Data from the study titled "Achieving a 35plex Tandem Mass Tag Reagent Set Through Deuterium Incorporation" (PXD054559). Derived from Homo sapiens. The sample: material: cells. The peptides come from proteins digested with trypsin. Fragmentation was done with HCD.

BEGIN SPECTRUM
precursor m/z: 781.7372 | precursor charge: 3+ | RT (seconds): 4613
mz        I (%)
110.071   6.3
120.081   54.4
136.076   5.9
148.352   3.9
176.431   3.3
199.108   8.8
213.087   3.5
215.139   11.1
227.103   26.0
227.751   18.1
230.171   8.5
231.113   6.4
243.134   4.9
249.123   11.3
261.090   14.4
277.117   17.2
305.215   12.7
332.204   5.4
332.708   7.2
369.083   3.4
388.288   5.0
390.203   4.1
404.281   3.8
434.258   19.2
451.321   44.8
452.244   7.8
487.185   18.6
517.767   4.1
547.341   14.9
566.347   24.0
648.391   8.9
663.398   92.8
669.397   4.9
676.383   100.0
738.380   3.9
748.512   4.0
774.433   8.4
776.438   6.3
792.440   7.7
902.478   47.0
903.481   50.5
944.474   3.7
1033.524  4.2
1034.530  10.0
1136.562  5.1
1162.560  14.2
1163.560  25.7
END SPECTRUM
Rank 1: [TMTpro]-ELEPEMEFEIEPDK[TMTpro] [99%]
PTMs: a TMTpro tag on the N-terminus and a TMTpro tag on K14 | Formula: C92[13C]14H165N17[15N]4O35S | Calculated mass: 2342.1849 Da | Precursor mass error: +2.1 ppm | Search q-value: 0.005 | Taxon: Homo sapiens | Order not fixed by the main ion series: P4-E5, F8-I10
Peak labels:
451.321 y1
566.347 y2
663.398 y3
332.204 y3++
792.440 y4
434.258 b1
547.341 b2
676.383 b3
902.478 b5
1033.524 b6
1162.560 b7
774.433 y4-H2O
648.391 a3
199.108 internal EP-CO
213.087 internal PD
215.139 internal LE-CO
227.103 internal EP
243.134 internal LE
249.123 internal EF-CO
261.090 internal EM
277.117 internal EF
390.203 internal FEI
487.185 internal EPEM
120.081 F immonium
305.215 intact tag
903.481 b5 isotope